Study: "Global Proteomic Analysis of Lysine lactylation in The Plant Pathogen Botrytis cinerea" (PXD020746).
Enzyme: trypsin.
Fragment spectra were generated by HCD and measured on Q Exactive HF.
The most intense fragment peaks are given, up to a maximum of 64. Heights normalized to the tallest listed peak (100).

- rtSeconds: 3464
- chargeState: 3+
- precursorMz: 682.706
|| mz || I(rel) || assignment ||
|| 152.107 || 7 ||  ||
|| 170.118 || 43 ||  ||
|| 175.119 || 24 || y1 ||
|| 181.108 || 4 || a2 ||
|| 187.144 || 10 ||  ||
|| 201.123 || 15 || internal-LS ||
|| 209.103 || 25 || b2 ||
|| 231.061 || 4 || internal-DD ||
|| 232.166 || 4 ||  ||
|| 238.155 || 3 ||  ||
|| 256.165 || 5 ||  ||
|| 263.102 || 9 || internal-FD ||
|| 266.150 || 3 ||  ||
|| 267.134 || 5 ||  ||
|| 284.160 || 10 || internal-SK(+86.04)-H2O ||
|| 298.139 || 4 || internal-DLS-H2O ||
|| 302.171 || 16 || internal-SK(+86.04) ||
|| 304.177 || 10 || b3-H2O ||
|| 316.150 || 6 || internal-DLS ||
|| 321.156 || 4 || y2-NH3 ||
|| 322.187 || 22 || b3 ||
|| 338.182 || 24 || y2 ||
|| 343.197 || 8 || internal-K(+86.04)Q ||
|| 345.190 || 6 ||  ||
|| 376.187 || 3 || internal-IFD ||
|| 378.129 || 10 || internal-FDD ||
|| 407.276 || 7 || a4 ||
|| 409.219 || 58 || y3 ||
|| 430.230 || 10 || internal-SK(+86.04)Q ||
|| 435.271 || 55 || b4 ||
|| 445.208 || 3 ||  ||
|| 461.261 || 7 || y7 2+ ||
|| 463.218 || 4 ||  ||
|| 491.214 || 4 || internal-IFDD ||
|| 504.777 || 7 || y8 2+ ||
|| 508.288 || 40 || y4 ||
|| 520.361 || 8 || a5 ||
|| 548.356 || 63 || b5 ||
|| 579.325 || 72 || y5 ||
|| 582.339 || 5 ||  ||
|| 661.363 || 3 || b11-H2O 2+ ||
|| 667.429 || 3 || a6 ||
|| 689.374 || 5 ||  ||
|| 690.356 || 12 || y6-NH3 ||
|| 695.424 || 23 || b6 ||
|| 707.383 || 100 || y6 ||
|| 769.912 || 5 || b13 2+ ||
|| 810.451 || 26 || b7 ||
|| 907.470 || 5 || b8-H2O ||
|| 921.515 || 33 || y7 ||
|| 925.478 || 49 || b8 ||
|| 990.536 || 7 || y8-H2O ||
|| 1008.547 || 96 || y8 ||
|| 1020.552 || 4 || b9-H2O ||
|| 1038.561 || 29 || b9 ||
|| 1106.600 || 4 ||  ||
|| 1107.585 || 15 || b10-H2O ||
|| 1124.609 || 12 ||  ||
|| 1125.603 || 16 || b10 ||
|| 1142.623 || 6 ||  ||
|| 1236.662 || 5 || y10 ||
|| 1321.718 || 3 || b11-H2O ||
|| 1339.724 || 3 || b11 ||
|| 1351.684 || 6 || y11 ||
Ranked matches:
1) HALIIFDDLSK(+86.04)QAVAYR, good
Formula: C94H148N24O27
Theoretical neutral mass: 2045.0946 Da
Explained intensity: 89%
Bonds covered: 15 of 16
Neutral mass: 2045.096 Da
Stretches of unproven order: H1-A2